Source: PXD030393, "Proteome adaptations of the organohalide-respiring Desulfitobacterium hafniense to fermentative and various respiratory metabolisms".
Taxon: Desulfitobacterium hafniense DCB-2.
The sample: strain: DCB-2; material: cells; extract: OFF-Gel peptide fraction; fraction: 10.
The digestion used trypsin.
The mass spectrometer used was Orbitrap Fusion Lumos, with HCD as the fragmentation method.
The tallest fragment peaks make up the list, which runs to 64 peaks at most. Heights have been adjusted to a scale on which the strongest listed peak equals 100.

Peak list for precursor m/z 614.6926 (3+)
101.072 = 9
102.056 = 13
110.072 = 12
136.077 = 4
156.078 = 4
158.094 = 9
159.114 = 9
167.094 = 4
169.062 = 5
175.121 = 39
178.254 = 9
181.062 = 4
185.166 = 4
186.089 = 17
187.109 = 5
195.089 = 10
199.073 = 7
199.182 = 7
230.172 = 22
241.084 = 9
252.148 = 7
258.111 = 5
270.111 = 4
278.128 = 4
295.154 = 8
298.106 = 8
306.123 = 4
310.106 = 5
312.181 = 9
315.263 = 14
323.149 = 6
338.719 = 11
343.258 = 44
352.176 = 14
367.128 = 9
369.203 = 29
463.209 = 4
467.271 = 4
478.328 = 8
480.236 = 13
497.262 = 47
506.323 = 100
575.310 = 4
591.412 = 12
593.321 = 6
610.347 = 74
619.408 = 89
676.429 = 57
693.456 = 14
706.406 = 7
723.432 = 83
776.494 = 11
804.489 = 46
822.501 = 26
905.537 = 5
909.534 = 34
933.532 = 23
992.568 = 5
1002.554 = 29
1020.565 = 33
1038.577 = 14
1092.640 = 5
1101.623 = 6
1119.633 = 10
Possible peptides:
1. [+229.1629]-IYIGQESVILQGHR (prob. 0.99)
Chemical formula: C80[13C]4H137N22[15N]O23
Bonds covered: 13 of 13
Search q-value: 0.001
Taxon: Desulfitobacterium hafniense
Order not shown by the fragments: none
Peaks accounted for:
Q immonium 101.072
E immonium 102.056
H immonium 110.072
Y immonium 136.077
y1-17 158.094
SV-28 internal 159.114
GH-28 internal 167.094
y1 175.121
GQ internal 186.089
SV internal 187.109
GH internal 195.089
tag ion 230.172
QE internal 258.111
y2-17 295.154
y2 312.181
a1 315.263
QGH internal 323.149
b1 343.258
y3-17 352.176
y3 369.203
a2 478.328
y4-17 480.236
y4 497.262
b2 506.323
y10-17(2+) 575.310
a3 591.412
y5-17 593.321
y5 610.347
b3 619.408
b4 676.429
y6-17 706.406
y6 723.432
a5 776.494
b5 804.489
y7 822.501
a6 905.537
y8 909.534
b6 933.532
a7 992.568
b7-18 1002.554
b7 1020.565
y9 1038.577
b8-18 1101.623
b8 1119.633